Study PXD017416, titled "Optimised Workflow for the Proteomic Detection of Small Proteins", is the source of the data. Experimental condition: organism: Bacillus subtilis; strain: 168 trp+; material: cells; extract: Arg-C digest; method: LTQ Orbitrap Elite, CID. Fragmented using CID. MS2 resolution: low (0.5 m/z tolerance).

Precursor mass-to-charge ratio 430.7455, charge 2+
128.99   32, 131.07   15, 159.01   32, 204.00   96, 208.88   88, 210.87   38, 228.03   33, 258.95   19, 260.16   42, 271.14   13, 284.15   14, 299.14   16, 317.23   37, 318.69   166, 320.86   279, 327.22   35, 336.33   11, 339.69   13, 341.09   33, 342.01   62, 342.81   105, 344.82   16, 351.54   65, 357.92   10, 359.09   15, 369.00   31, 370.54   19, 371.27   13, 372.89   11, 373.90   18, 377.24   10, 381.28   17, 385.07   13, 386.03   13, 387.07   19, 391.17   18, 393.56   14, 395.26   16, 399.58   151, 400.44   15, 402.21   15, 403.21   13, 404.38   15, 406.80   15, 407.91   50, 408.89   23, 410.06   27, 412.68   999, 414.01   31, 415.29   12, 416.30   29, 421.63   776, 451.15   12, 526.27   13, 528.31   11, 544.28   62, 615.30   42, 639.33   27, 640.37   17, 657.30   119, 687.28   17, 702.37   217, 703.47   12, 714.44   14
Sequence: GTSAQVLGK
Confidence: near certain
Competing matches: -
Calculated monoisotopic mass: 859.4763 Da
Mass error: +0.1 ppm
Cleavages seen: 4 of 8
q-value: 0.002
Cleavage: one end was not made by the enzyme
Order not shown by the fragments: G1-T2, A4-Q5, V6-L7, G8-K9
Peak annotations:
- y2, 204.00
- y4, 416.30
- y4++, 208.88
- y6, 615.30
- y7, 702.37
- b2, 159.01
- b7, 657.30
- y1-H2O, 128.99
- y7-H2O++, 342.81
- b3-H2O, 228.03
- b7-H2O, 639.33
- p-H2O++, 421.63
- y7 13C, 703.47